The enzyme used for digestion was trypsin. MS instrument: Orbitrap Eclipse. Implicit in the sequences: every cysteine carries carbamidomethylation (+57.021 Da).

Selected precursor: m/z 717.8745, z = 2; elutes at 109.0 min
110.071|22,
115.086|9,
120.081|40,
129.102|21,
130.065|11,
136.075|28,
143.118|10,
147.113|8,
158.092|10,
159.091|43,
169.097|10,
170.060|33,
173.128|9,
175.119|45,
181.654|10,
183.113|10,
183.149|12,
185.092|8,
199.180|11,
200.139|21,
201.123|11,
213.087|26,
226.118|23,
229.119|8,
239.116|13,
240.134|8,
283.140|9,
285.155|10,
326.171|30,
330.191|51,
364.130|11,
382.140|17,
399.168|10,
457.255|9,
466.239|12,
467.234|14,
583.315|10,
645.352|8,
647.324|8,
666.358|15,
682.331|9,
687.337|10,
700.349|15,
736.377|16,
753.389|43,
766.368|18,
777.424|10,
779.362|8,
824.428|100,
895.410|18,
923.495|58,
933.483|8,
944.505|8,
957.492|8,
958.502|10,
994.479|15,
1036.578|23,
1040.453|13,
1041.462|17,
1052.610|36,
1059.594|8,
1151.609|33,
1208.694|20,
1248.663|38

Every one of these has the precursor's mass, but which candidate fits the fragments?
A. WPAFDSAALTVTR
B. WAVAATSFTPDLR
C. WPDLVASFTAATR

Answer: C

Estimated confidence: very strong
Peak identities: 120.08 is F immonium | 158.09 is y1-NH3 | 159.09 is W immonium | 175.12 is y1 | 326.17 is internal-PDL | 399.17 is b3 | 666.36 is y6 | 753.39 is y7 | 824.43 is y8 | 923.50 is y9 | 1036.58 is y10 | 1151.61 is y11 | 1248.66 is y12